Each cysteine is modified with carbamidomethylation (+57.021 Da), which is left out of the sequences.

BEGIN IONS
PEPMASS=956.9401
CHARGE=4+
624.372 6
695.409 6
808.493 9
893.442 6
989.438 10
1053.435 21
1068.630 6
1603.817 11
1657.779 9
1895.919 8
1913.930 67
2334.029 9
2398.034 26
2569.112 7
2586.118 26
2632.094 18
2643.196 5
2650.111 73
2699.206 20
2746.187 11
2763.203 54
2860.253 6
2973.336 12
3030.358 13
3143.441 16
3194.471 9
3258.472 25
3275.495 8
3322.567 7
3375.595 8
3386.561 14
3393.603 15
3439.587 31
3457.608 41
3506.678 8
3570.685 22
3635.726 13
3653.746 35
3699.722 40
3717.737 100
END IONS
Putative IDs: {"GRCGGRM[Oxidation]FDCRDVAFTVGEGEDH[Oxidation]DIPIGIDKALE": "25%"}
Observed mass: 3823.731 Da
Peaks accounted for: {"1068.630": "y10+", "1053.435": "b9+", "989.438": "b9-CH4SO+"}

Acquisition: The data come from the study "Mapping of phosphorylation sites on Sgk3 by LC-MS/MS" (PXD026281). Biological source: Homo sapiens. The study maps phosphorylation sites on recombinant human Sgk3 kinase purified from two expression hosts, insect Sf9 cells and human HEK 293T cells, to check stimulation loop, turn motif and hydrophobic motif phosphorylation. Each purified protein was digested with GluC and analysed by LC-MS/MS. Experimental condition: strain: HEK 293T cells (expression host); material: purified recombinant Sgk3 protein; extract: GluC digest. enzyme=Glu-C. MS instrument: Q Exactive. Peaks come from MaxQuant's processed lists, in which most multiply charged fragments are given as 1+.